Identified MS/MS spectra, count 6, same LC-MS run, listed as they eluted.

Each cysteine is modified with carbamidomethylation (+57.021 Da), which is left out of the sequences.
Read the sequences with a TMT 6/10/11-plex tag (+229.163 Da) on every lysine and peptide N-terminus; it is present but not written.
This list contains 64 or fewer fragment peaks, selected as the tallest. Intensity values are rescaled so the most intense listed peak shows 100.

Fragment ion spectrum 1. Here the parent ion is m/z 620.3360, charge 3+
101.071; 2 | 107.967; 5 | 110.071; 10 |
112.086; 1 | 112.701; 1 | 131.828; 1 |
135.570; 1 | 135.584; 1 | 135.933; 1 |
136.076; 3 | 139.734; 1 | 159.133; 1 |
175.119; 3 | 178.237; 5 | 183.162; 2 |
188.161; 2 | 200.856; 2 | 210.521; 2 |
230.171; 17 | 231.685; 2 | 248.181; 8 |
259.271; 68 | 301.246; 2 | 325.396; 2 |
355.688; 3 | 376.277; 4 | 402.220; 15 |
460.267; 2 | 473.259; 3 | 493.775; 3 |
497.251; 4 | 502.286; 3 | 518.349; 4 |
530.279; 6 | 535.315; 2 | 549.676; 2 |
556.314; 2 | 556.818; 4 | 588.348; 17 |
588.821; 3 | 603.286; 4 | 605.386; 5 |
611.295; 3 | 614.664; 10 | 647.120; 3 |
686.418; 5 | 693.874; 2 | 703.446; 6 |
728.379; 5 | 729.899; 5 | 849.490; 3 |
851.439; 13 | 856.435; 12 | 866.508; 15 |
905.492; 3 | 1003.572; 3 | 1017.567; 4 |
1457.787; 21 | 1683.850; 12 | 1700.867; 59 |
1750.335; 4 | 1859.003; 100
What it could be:
1. GDAGPTQHYGGGKR (0.99)
Peak identities:
101.071	imm(Q)
110.071	imm(H)
112.086	imm(R-NH3)
136.076	imm(Y)
175.119	y1
230.171	intact tag
402.220	b2
473.259	b3
493.775	y7-NH3++
497.251	b8++
502.286	y7++
530.279	b4
614.664	prec-NH3+++
686.418	y5-NH3
693.874	y11++
703.446	y5
728.379	b6
849.490	y6-NH3
856.435	b7
866.508	y6
1003.572	y7
1457.787	y12
1859.003	prec

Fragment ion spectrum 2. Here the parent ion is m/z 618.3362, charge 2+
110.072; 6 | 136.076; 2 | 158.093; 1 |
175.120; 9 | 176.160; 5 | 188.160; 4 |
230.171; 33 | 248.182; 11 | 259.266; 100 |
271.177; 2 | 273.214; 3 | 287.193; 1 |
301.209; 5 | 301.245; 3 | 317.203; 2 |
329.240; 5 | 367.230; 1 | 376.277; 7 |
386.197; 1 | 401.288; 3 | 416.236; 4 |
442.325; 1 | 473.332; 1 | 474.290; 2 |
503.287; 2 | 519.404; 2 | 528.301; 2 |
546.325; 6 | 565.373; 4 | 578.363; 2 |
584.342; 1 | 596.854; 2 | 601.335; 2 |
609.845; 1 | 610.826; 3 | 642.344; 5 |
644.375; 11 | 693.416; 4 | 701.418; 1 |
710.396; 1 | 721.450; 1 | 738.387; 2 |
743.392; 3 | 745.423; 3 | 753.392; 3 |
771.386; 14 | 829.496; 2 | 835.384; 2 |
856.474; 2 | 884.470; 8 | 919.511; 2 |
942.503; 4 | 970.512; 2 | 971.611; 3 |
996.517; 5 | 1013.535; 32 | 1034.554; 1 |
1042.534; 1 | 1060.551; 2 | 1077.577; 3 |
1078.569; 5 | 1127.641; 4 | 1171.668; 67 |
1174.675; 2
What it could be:
1. GGM[+15.9949]TNELIR (0.90)
Peak identities:
158.093	y1-NH3
175.120	y1
230.171	intact tag
271.177	y2-NH3
287.193	b1
401.288	y3
528.301	b4-CH4SO
642.344	b5-CH4SO
644.375	y5
745.423	y6
771.386	b6-CH4SO
835.384	b6
884.470	b7-CH4SO

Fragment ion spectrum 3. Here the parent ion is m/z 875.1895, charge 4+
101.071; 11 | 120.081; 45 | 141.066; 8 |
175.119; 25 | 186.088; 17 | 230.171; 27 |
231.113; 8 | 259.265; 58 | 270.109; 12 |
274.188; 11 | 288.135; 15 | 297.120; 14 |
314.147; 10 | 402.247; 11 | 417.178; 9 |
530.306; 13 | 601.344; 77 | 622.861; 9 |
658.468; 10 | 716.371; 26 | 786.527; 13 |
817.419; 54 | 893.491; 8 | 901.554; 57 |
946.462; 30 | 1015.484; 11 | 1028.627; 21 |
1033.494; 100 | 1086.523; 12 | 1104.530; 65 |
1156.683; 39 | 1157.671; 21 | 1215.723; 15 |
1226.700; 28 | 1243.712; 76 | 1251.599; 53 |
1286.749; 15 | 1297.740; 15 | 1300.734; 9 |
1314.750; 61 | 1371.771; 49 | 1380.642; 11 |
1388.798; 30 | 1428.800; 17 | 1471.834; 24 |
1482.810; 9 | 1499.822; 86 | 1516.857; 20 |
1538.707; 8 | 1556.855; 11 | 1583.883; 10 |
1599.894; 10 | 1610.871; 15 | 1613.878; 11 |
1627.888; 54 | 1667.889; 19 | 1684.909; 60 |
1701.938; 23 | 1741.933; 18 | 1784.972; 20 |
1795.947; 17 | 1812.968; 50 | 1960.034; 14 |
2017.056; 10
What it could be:
1. KQNQQSAAGQQGQFGTEFASETDAQQVR (0.98)
Peak identities:
101.071	imm(Q)
120.081	imm(F)
175.119	y1
186.088	internal-GQ
230.171	intact tag
274.188	y2
314.147	internal-GQQ
402.247	y3
530.306	y4
601.344	y5
716.371	y6
817.419	y7
946.462	y8
1015.484	y9-H2O
1033.494	y9
1086.523	y10-H2O
1104.530	y10
1215.723	a7
1226.700	b7-NH3
1243.712	b7
1251.599	y11
1297.740	b8-NH3
1314.750	b8
1371.771	b9
1380.642	y12
1471.834	a10
1482.810	b10-NH3
1499.822	b10
1538.707	y14
1599.894	a11
1610.871	b11-NH3
1627.888	b11
1667.889	b12-NH3
1684.909	b12
1784.972	a13
1795.947	b13-NH3
1812.968	b13
1960.034	b14
2017.056	b15

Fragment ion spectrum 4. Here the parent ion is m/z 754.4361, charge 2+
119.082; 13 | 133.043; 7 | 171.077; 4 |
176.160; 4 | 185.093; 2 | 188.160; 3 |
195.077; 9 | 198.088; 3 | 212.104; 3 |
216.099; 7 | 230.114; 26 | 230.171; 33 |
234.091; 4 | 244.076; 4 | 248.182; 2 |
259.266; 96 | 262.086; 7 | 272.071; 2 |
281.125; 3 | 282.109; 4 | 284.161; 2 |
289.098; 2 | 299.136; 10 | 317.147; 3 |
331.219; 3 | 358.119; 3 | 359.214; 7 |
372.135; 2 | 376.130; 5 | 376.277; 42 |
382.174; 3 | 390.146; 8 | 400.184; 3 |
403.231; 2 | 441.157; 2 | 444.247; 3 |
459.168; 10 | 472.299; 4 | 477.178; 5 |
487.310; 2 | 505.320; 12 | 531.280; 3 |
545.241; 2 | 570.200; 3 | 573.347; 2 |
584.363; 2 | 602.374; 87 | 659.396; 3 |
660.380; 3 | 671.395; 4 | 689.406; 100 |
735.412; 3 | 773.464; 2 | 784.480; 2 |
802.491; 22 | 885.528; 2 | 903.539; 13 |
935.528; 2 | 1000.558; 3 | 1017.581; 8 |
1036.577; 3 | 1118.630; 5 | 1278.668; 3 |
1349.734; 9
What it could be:
1. ELTSLTEEK (0.90)
Peak identities:
230.171	intact tag
331.219	a1
359.214	b1
376.277	y1
472.299	b2
487.310	y2-H2O
505.320	y2
573.347	b3
660.380	b4
735.412	y4
773.464	b5
935.528	y6
1036.577	y7

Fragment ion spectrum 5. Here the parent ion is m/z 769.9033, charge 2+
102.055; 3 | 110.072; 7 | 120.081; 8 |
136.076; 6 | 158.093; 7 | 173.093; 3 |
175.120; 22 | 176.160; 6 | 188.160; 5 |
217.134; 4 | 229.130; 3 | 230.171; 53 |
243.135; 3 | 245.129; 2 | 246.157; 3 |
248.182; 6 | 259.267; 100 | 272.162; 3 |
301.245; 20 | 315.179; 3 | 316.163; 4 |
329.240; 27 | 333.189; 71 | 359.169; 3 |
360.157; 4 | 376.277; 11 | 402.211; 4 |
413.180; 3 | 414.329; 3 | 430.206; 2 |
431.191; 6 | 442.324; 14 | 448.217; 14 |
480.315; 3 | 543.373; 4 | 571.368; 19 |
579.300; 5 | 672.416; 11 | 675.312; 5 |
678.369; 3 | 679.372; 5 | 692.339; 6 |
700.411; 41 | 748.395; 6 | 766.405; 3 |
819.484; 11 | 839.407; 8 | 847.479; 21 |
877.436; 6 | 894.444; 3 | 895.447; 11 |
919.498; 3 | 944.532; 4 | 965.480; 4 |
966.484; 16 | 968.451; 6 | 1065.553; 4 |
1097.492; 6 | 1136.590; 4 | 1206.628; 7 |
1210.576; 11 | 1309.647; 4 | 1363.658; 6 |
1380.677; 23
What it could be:
1. VIEEFPFDSAR (0.99)
Peak identities:
102.055	imm(E)
120.081	imm(F)
158.093	y1-NH3
175.120	y1
217.134	internal-FP-CO
229.130	y2-NH3
230.171	intact tag
243.135	internal-IE
245.129	internal-FP
246.157	y2
301.245	a1
315.179	y3-H2O
316.163	y3-NH3
329.240	b1
333.189	y3
360.157	internal-PFD
414.329	a2
430.206	y4-H2O
431.191	y4-NH3
442.324	b2
448.217	y4
543.373	a3
571.368	b3
672.416	a4
675.312	y6-NH3
692.339	y6
700.411	b4
819.484	a5
839.407	y7
847.479	b5
944.532	b6
968.451	y8
1097.492	y9
1206.628	b8
1210.576	y10

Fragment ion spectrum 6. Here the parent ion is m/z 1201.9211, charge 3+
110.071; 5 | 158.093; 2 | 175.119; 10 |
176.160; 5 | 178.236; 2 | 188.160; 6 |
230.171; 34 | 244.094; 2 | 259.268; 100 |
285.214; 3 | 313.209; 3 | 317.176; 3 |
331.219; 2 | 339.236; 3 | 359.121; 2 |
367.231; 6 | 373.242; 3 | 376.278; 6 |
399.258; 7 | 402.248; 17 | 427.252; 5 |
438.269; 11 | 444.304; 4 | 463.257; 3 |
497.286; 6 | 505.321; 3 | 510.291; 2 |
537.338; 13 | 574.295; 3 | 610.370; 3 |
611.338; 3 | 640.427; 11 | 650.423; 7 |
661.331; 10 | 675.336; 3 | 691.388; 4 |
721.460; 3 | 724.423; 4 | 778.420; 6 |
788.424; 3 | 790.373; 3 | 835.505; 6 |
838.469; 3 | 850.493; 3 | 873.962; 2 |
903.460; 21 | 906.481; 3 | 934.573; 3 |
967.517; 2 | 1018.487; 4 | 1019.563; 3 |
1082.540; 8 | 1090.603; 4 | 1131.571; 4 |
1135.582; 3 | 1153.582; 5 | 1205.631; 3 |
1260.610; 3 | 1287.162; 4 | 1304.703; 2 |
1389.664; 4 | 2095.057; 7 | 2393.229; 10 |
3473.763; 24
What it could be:
1. M[+15.9949]NM[+15.9949]TINEDALNWYKEELDLESGDQVR (0.90)
Peak identities:
158.093	y1-NH3
175.119	y1
230.171	intact tag
402.248	y3
427.252	b2-CH4SO
463.257	a2
574.295	y5
661.331	y6
675.336	b4-CH4SO
788.424	b5-CH4SO
790.373	y7
873.962	y13++
903.460	y8
1018.487	y9
1131.571	y10
1153.582	y17-NH3++
1260.610	y11
1389.664	y12

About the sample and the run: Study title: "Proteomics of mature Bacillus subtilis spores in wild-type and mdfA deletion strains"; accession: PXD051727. Organism(s): Bacillus subtilis PY79. Experimental condition: strain: PY79; material: mature spores; extract: high pH reversed-phase peptide fraction; fraction: 3. Digestion of the proteins employed trypsin. Data acquired on Orbitrap Fusion.